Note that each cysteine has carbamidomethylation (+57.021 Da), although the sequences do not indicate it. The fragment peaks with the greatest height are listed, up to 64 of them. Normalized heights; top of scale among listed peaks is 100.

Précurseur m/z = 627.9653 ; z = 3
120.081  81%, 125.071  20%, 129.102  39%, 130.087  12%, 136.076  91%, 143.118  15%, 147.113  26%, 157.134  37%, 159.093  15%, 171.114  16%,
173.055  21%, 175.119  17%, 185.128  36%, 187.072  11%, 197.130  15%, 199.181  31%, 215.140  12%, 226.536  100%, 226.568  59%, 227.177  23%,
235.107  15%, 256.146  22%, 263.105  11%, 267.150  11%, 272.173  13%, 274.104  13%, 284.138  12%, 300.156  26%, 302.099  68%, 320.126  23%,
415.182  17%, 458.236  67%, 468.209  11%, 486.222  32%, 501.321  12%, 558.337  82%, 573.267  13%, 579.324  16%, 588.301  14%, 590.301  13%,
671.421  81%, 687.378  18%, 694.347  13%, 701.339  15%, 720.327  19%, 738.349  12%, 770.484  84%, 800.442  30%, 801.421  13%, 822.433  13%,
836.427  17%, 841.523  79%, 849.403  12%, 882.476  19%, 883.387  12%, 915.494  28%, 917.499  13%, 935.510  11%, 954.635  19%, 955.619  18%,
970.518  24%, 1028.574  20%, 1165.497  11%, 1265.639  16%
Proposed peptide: KFAQDFVYYFDPEGR (high, 99%)
Modifications: none
Error: +0.4 ppm
Bonds covered: 7 of 14
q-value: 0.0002
Residues the ladder does not order: K1-D5, F6-V7, P12-G14
Matched peaks:
- imm F, 120.081
- imm Y, 136.076
- y1+, 175.119
- y4+, 458.236
- y5+, 573.267
- b5+, 590.301
- y6+, 720.327
- b7+, 836.427
- y7+, 883.387
Likely co-fragmented peptide: DGELAVLGVVGAR, charge 2, m/z 628.35; its peaks: b2+ 173.055, b3+ 302.099, b4+ 415.182, b5+ 486.222, y6+ 558.337, y7+ 671.421, y8+ 770.484, y9+ 841.523

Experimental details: In terms of species, the sample is from Fomitopsis pinicola. Digestion of the proteins employed trypsin. What were the spectra measured on? Orbitrap Exploris 480.